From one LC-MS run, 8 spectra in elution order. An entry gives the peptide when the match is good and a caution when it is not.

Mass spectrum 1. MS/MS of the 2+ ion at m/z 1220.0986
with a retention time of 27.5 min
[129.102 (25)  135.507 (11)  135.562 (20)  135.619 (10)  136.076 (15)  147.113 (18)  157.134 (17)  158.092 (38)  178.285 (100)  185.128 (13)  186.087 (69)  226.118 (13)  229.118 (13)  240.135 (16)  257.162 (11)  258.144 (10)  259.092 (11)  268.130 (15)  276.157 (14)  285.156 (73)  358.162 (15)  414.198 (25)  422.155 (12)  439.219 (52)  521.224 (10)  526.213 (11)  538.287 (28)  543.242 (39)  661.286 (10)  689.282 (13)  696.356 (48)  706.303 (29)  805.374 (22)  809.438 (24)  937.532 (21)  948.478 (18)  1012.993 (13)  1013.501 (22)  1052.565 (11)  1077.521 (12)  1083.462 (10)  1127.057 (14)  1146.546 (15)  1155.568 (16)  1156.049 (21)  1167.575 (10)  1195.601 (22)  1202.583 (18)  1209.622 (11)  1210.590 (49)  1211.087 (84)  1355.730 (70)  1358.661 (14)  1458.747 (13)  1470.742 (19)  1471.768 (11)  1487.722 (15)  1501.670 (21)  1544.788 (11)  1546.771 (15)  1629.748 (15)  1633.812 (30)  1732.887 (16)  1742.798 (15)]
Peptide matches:
#1 NAVEEYVYDFRDKLGTVYEK at M+1 | 99%
Fragment matches:
* 129.10 = y1-H2O+
* 136.08 = Y immonium
* 147.11 = y1+
* 158.09 = a2+
* 186.09 = b2+
* 229.12 = internal VE
* 257.16 = a3+
* 258.14 = y2-H2O+
* 259.09 = internal EE
* 268.13 = b3-NH3+
* 276.16 = y2+
* 285.16 = b3+
* 358.16 = internal VEE
* 414.20 = b4+
* 422.16 = internal EEY
* 439.22 = y3+
* 521.22 = internal VEEY
* 526.21 = b5-NH3+
* 538.29 = y4+
* 543.24 = b5+
* 689.28 = b6-NH3+
* 696.36 = y6+
* 706.30 = b6+
* 805.37 = b7+
* 809.44 = y7+
* 937.53 = y8+
* 948.48 = y15++
* 1012.99 = y16++
* 1013.50 = y16++ isotope
* 1052.57 = y9+
* 1077.52 = y17++
* 1083.46 = b9+
* 1127.06 = y18++
* 1146.55 = b19++
* 1210.59 = p-H2O++
* 1211.09 = p-NH3++
* 1355.73 = y11+
* 1470.74 = y12+
* 1501.67 = b12+
* 1629.75 = b13+
* 1633.81 = y13+
* 1732.89 = y14+

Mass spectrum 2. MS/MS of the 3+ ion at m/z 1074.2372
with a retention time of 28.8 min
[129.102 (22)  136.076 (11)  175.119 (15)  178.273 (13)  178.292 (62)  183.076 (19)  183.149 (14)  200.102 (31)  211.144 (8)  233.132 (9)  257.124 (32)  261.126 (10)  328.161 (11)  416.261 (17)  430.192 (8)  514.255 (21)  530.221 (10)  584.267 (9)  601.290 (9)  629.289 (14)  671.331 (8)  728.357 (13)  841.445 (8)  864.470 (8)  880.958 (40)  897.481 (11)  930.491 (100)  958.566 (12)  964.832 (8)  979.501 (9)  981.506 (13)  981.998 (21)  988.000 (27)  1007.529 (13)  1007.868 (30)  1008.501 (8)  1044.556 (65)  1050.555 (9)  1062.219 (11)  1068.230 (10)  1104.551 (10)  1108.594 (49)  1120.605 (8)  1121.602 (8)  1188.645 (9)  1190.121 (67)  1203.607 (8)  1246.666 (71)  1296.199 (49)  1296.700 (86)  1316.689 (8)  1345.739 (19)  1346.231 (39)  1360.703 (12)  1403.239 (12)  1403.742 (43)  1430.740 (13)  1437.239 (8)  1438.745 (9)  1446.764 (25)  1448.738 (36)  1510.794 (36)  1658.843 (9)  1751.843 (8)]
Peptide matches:
#1 AQGASDVVLYKIDVPANRYDLLC(cam)LEGLAR at M+1 | 99%
Fragment matches:
* 136.08 = Y immonium
* 175.12 = y1+
* 183.08 = b2-NH3+
* 200.10 = b2+
* 257.12 = b3+
* 328.16 = b4+
* 416.26 = y4+
* 530.22 = b6+
* 601.29 = a7+
* 629.29 = b7+
* 728.36 = b8+
* 841.45 = b9+
* 880.96 = y15++
* 930.49 = y16++
* 979.50 = y17-NH3++
* 988.00 = y17++
* 1007.53 = y27+++
* 1007.87 = y27+++ isotope
* 1044.56 = y18++
* 1068.23 = p-NH3+++
* 1108.59 = y19++
* 1190.12 = y20++
* 1246.67 = y21++
* 1296.20 = y22++
* 1296.70 = y22++ isotope
* 1345.74 = y23++
* 1346.23 = y23++ isotope
* 1360.70 = b13+
* 1403.24 = y24++
* 1403.74 = y24++ isotope
* 1446.76 = y25++
* 1510.79 = y27++

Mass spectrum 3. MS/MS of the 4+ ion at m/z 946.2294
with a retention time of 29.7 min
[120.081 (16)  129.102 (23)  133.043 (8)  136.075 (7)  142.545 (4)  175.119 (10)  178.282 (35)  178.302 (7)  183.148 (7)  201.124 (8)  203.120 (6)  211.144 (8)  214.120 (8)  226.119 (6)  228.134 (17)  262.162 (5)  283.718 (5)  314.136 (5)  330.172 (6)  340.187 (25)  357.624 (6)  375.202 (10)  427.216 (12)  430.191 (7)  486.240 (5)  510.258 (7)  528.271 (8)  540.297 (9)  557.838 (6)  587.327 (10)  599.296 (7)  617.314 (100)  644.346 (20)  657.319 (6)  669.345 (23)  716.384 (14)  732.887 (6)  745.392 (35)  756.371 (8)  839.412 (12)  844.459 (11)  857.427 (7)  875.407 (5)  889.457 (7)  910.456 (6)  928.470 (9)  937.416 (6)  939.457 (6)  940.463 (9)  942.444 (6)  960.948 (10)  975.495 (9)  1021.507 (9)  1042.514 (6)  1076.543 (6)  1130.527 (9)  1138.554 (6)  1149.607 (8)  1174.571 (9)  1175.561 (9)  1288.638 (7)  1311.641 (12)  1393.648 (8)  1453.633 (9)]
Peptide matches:
#1 VNDTVQISLDSGKITDAIKFDTGNLC(cam)MVTGGANLGR at M+1 | 90%
Fragment matches:
* 120.08 = F immonium
* 133.04 = C(cam) immonium
* 175.12 = y1+
* 214.12 = b2+
* 430.19 = b4+
* 587.33 = y6+
* 644.35 = y7+
* 657.32 = b6+
* 745.39 = y8+
* 839.41 = b8-H2O+
* 844.46 = y9+
* 857.43 = b8+
* 975.50 = y10+

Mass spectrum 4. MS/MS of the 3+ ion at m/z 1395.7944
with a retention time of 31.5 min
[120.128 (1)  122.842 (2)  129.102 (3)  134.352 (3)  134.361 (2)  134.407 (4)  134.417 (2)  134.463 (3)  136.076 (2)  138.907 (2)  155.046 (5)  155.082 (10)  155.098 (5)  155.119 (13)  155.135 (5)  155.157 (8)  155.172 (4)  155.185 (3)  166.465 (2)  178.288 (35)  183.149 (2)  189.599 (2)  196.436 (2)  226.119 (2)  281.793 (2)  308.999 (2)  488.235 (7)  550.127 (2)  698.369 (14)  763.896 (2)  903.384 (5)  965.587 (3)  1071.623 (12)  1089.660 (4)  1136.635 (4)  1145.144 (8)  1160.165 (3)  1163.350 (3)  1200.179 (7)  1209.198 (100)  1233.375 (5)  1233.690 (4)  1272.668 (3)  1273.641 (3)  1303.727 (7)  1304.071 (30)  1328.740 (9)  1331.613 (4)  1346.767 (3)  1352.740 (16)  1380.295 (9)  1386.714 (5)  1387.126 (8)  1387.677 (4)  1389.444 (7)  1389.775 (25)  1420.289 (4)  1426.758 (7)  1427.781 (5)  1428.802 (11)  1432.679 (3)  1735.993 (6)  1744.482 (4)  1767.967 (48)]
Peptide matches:
#1 KNVFIIGATNRPDIIDPAILRPGRLDQLIYIPLPDEK at M+1 | 60%
#2 something else | 40%
Fragment matches:
* 129.10 = y1-H2O+
* 136.08 = Y immonium
* 155.08 = internal PG
* 226.12 = b2-NH3+
* 488.24 = y4+
* 698.37 = y6+
* 1200.18 = y21-H2O++
* 1209.20 = y21++
* 1328.74 = y11+
* 1389.44 = p-H2O+++
* 1389.78 = p-NH3+++
* 1420.29 = b26-NH3++
* 1426.76 = b13+
* 1428.80 = b26++
* 1767.97 = b16+

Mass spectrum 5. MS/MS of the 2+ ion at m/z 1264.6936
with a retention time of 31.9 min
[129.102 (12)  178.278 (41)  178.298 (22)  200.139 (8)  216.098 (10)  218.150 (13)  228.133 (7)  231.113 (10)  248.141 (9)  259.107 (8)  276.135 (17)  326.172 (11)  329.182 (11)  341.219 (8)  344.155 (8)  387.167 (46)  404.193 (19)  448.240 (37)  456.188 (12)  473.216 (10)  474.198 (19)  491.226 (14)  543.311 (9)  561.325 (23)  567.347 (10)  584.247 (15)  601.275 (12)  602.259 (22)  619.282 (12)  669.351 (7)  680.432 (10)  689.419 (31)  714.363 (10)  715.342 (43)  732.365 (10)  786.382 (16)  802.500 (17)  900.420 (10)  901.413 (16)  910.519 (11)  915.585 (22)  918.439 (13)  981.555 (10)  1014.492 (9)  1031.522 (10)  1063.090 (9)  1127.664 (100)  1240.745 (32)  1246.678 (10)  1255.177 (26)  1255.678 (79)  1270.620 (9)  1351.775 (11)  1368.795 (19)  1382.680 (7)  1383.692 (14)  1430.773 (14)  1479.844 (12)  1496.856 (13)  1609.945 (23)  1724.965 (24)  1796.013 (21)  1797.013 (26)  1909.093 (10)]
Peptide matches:
#1 QFQSQLADLQQLPDILKITEAK at M+1 | 99%
Fragment matches:
* 129.10 = y1-H2O+
* 200.14 = y2-H2O+
* 216.10 = internal QS
* 218.15 = y2+
* 248.14 = a2+
* 259.11 = b2-NH3+
* 276.14 = b2+
* 326.17 = internal LPD
* 329.18 = y3-H2O+
* 344.16 = internal QSQ
* 387.17 = b3-NH3+
* 404.19 = b3+
* 448.24 = y4+
* 473.22 = b4-H2O+
* 474.20 = b4-NH3+
* 491.23 = b4+
* 543.31 = y5-H2O+
* 561.33 = y5+
* 567.35 = internal PDILK
* 601.28 = b5-H2O+
* 602.26 = b5-NH3+
* 619.28 = b5+
* 680.43 = internal PDILKI
* 689.42 = y6+
* 714.36 = b6-H2O+
* 715.34 = b6-NH3+
* 732.37 = b6+
* 786.38 = b7-NH3+
* 802.50 = y7+
* 900.42 = b8-H2O+
* 901.41 = b8-NH3+
* 915.59 = y8+
* 918.44 = b8+
* 1014.49 = b9-NH3+
* 1031.52 = b9+
* 1127.66 = y10+
* 1240.75 = y11+
* 1255.18 = p-H2O++
* 1255.68 = p-NH3++
* 1270.62 = b11-NH3+
* 1351.78 = y12-NH3+
* 1368.80 = y12+
* 1383.69 = b12-NH3+
* 1479.84 = y13-NH3+
* 1496.86 = y13+
* 1609.95 = y14+
* 1724.97 = y15+
* 1796.01 = y16+
* 1797.01 = y16+ isotope
* 1909.09 = y17+

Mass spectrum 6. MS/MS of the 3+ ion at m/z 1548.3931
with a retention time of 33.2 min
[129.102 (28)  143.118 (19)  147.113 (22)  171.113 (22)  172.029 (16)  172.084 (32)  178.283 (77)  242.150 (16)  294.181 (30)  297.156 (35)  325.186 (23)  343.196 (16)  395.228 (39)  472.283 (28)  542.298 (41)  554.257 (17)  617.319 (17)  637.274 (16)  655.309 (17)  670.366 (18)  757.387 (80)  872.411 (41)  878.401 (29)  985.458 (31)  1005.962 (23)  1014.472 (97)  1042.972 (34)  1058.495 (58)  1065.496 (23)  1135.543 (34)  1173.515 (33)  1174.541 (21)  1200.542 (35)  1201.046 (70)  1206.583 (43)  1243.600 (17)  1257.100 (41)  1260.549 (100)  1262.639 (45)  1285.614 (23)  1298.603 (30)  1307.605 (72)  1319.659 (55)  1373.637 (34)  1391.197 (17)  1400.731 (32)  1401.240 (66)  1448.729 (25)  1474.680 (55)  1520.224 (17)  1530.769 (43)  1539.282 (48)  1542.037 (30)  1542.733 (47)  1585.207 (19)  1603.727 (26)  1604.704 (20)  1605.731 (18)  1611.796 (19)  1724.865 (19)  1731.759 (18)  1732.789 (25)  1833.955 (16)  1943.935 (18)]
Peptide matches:
#1 GLATFC(cam)LDKEALKDEYDDLSDLTPAQQETLSDWDSQFTFK at M+2 | 99%
Fragment matches:
* 129.10 = y1-H2O+
* 143.12 = a2+
* 147.11 = y1+
* 171.11 = b2+
* 242.15 = b3+
* 294.18 = y2+
* 297.16 = internal PAQ
* 325.19 = b4-H2O+
* 343.20 = b4+
* 395.23 = y3+
* 542.30 = y4+
* 554.26 = internal PAQQE
* 670.37 = y5+
* 757.39 = y6+
* 872.41 = y7+
* 878.40 = b8+
* 985.46 = b17++
* 1005.96 = y17-NH3++
* 1014.47 = y17++
* 1042.97 = b18++
* 1058.50 = y8+
* 1135.54 = b10+
* 1173.52 = y9+
* 1200.54 = b21++
* 1201.05 = b21++ isotope
* 1206.58 = b11+
* 1257.10 = b22++
* 1260.55 = y10+
* 1298.60 = b23-H2O++
* 1307.61 = b23++
* 1319.66 = b12+
* 1373.64 = y11+
* 1474.68 = y12+
* 1542.04 = p-NH3+++
* 1603.73 = y13+
* 1731.76 = y14+

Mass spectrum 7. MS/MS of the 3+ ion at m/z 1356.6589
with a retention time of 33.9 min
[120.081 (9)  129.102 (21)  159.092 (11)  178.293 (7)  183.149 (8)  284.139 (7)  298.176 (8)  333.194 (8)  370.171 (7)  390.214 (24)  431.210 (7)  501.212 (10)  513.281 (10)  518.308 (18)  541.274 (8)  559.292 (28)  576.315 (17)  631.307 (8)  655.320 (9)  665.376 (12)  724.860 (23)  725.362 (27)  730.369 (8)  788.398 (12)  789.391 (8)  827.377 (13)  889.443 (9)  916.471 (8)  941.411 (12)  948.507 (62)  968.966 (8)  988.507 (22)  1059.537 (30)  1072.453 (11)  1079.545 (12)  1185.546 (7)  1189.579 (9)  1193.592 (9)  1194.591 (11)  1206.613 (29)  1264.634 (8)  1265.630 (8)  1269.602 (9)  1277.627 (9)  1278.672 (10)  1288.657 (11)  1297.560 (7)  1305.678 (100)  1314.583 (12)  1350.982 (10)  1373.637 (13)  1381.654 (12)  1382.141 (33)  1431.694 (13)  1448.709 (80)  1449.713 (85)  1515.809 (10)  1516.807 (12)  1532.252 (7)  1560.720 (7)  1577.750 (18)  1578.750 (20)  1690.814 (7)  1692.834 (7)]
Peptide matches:
#1 KIGYNPDTVAFVPISGWNGDNMLEPSANMPWFKGWK at M+1 | 50%
#2 KIGYNPDTVAFVPISGWN(deam)GDNMLEPSANMPWFKGWK | 25%
#3 KIGYNPDTVAFVPISGWNGDN(deam)MLEPSANMPWFKGWK | 15%
Fragment matches under the best match:
* 120.08 = F immonium
* 129.10 = y1-H2O+
* 159.09 = W immonium
* 284.14 = internal PW
* 298.18 = internal PIS
* 333.19 = y2+
* 370.17 = internal PSAN
* 390.21 = y3+
* 431.21 = internal PWF
* 501.21 = internal PSANM
* 518.31 = y4+
* 541.27 = internal PISGW
* 559.29 = b5-NH3+
* 576.32 = b5+
* 631.31 = internal PDTVAF
* 655.32 = internal PISGWN
* 665.38 = y5+
* 724.86 = y12++
* 725.36 = y12++ isotope
* 788.40 = b7+
* 789.39 = y13++
* 889.44 = b8+
* 948.51 = y7+
* 988.51 = b9+
* 1059.54 = b10+
* 1079.55 = y8+
* 1189.58 = b11-NH3+
* 1193.59 = y9+
* 1194.59 = y9+ isotope
* 1206.61 = b11+
* 1264.63 = y10+
* 1265.63 = y10+ isotope
* 1288.66 = b12-NH3+
* 1305.68 = b12+
* 1381.65 = y24++
* 1431.69 = y12-NH3+
* 1448.71 = y12+
* 1449.71 = y12+ isotope
* 1515.81 = b14+
* 1516.81 = b14+ isotope
* 1560.72 = y13-NH3+
* 1577.75 = y13+
* 1578.75 = y13+ isotope
* 1690.81 = y14+

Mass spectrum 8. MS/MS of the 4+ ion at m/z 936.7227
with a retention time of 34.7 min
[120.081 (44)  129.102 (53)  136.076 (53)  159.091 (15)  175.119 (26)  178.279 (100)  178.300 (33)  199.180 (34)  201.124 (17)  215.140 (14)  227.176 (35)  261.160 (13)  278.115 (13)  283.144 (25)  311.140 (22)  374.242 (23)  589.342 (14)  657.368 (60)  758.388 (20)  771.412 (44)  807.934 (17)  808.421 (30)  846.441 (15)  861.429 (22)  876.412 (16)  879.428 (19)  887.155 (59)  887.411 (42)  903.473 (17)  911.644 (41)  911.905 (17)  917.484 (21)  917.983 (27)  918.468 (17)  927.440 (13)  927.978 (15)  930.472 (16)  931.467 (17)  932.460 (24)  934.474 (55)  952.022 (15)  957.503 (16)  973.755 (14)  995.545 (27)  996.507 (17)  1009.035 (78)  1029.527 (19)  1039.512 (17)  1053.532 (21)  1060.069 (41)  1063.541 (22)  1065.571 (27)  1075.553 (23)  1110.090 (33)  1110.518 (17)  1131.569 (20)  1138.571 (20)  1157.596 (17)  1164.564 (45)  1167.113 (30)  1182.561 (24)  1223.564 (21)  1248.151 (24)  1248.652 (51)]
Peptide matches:
#1 ILFVGPC(cam)ESGKTVLANFLTESSDITEYNPTQGVR at M+1 | 90%
Fragment matches:
* 120.08 = F immonium
* 136.08 = Y immonium
* 175.12 = y1+
* 199.18 = a2+
* 227.18 = b2+
* 374.24 = b3+
* 657.37 = y6+
* 771.41 = y7+
* 917.48 = b17++
* 917.98 = b17++ isotope
* 934.47 = y8+
* 1164.56 = y10+

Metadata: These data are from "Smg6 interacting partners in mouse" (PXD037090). The sample was obtained from Mus musculus. Recorded for this sample: material: chromatoid body from testis; genotype: control (Smg6 floxed, Ngn3-Cre negative); extract: DDX4 immunoprecipitation (chromatoid body isolation). Proteolytic enzyme: trypsin. The peptide ions were fragmented by HCD; the mass spectrometer was LTQ Orbitrap Elite.